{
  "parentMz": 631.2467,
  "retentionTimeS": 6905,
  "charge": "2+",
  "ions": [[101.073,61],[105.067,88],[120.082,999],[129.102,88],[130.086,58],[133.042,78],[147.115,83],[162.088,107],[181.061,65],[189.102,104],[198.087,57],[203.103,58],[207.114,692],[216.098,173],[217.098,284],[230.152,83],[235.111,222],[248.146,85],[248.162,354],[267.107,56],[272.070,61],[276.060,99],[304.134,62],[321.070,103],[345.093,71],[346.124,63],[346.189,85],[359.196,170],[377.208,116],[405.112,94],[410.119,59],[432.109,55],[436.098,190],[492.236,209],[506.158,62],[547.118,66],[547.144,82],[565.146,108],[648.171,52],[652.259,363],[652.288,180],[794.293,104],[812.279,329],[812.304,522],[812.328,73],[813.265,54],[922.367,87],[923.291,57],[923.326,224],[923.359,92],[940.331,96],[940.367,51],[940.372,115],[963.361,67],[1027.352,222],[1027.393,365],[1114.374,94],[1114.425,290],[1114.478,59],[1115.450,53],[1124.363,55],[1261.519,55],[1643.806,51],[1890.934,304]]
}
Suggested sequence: FSSQC(+57.02)C(+57.02)DETK
ID confidence: 99%
Alternatives: none
Theoretical neutral mass: 1260.4751 Da
Precursor mass error: +3.0 ppm
Backbone bonds with an ion: 9 of 9
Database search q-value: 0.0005
Protein match: Albumin-like (LOC121403141, A0A1L8HVA3)
Residues whose order the peaks leave open: none
Identified fragments: immonium Q = 101.073 | immonium F = 120.082 | y1-H2O = 129.102 | y1-NH3 = 130.086 | immonium C(cam) = 133.042 | y1 = 147.115 | internal SQ-H2O = 198.087 | a2 = 207.114 | internal SQ = 216.098 | b2-H2O = 217.098 | y2-H2O = 230.152 | b2 = 235.111 | y2 = 248.162 | b3-H2O = 304.134 | internal C(+57.02)C(+57.02) = 321.070 | internal DET = 346.124 | y3-H2O = 359.196 | y3 = 377.208 | internal C(+57.02)DE = 405.112 | internal C(+57.02)C(+57.02)D = 436.098 | y4 = 492.236 | internal C(+57.02)DET = 506.158 | internal C(+57.02)C(+57.02)DE = 565.146 | y5 = 652.259 | y6-H2O = 794.293 | y6 = 812.304 | y7-NH3 = 923.326 | y7 = 940.367 | y8 = 1027.393 | y9 = 1114.425

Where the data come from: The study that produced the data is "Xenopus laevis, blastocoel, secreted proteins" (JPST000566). The sample is from Xenopus laevis. The sample was digested using trypsin.